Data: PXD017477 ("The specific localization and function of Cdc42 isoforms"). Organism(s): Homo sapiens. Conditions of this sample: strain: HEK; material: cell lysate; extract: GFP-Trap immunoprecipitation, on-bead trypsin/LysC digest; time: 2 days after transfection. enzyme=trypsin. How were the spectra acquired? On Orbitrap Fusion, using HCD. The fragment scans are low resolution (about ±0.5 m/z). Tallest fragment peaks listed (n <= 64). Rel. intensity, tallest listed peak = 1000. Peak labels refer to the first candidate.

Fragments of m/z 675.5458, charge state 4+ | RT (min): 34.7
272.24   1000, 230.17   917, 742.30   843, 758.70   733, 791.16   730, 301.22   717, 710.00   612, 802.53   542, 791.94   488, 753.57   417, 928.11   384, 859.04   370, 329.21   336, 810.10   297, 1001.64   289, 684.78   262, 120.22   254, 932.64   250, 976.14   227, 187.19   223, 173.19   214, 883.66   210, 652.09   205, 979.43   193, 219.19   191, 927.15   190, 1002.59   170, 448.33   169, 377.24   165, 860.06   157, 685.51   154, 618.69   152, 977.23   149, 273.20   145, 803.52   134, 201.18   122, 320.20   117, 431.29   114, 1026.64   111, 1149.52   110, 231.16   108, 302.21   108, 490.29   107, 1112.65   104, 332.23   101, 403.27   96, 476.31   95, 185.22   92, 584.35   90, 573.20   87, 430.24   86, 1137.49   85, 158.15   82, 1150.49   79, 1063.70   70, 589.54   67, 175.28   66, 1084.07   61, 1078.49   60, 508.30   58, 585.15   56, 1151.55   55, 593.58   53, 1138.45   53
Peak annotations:
y1: 175.28
y2: 272.24
y15(2+): 802.53
y16(2+): 859.04
y16(3+): 573.20
y17(2+): 932.64
y19(2+): 1026.64
y19(3+): 684.78
y20(2+): 1084.07
y21(2+): 1112.65
y21(3+): 742.30
y22(3+): 791.16
b3: 230.17
b4: 329.21
b5: 476.31
y1-NH3: 158.15
y12-H3PO4(2+): 584.35
y14-H3PO4(2+): 710.00
y15-H3PO4(2+): 753.57
y17-H3PO4(2+): 883.66
y17-H3PO4(3+): 589.54
y18-H3PO4(2+): 927.15
y21-H3PO4(2+): 1063.70
b11-H2O: 1078.49
y14(2+) or y22-H3PO4(3+): 758.70
immonium F: 120.22
Proposed sequence: GGDVFGDTSFLSNHGGSSGSTHRS[+79.9663]PR
Probability correct: 45%
Also possible: GGDVFGDTSFLSNHGGS[+79.9663]SGSTHRSPR [25%]; GGDVFGDTSFLSNHGGSS[+79.9663]GSTHRSPR [20%]; other [10%]
The doubt is over which residue is modified.
Protein: Cdc42 effector protein 1 (CDC42EP1, Q00587); Organism: Homo sapiens; Measured neutral mass: 2698.154 Da